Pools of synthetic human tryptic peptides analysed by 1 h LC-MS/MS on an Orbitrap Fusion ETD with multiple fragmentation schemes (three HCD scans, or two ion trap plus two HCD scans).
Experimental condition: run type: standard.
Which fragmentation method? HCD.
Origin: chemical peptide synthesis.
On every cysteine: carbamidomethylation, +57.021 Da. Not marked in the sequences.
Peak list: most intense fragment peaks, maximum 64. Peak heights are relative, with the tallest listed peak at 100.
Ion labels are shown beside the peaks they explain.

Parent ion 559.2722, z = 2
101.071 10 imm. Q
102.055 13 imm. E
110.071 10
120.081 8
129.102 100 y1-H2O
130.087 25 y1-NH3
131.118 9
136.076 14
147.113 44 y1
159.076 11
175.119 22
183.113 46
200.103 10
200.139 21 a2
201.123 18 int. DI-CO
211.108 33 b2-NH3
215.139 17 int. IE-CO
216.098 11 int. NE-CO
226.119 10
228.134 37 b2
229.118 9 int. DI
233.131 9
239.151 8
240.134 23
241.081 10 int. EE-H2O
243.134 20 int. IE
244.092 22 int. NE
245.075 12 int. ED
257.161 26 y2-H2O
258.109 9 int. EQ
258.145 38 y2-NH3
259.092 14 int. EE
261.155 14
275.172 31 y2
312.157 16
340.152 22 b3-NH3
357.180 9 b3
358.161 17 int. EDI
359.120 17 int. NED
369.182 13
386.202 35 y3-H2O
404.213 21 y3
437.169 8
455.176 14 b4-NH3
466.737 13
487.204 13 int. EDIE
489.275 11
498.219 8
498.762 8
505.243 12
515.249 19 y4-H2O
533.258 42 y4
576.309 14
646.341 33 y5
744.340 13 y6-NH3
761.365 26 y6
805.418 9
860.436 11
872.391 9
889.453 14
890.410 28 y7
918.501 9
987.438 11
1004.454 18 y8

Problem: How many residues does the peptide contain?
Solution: 9 residues long.

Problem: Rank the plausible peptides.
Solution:
1. LNEDIEEQK | 0.99

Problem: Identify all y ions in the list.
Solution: y1, y2, y3, y4, y5, y6, y7 and y8.